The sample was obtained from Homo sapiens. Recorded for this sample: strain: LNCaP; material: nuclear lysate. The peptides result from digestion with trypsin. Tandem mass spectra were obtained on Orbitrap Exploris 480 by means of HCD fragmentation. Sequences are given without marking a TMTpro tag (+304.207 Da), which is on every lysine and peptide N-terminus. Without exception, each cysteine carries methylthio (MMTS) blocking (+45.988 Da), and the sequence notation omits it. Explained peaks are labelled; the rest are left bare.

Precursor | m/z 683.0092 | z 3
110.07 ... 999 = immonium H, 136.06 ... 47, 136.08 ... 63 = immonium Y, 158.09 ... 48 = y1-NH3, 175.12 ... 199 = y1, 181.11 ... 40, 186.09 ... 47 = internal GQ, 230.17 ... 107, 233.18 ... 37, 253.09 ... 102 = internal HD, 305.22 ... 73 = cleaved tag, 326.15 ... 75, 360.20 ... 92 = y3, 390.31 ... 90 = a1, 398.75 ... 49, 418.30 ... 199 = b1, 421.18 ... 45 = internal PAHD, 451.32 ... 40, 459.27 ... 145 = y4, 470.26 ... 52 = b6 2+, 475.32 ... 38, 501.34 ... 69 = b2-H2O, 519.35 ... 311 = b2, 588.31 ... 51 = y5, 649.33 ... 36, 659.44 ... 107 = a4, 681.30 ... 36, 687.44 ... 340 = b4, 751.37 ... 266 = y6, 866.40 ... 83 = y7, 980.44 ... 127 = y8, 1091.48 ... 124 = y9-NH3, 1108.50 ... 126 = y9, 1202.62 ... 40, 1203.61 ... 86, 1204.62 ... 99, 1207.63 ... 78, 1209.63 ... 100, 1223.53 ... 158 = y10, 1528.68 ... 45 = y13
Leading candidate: ITPAHDQNDYEVGQR (99%)
Modified residues: only the fixed ones; Molecular formula: C81[13C]7H136N24[15N]2O30; Calculated monoisotopic mass: 2046.0091 Da; Precursor mass error: -1.6 ppm; Bonds covered: 12 of 14; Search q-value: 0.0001; Species: Homo sapiens; Neutral mass: 2046.006 Da; Order not fixed by the main ion series: P3-A4, G13-Q14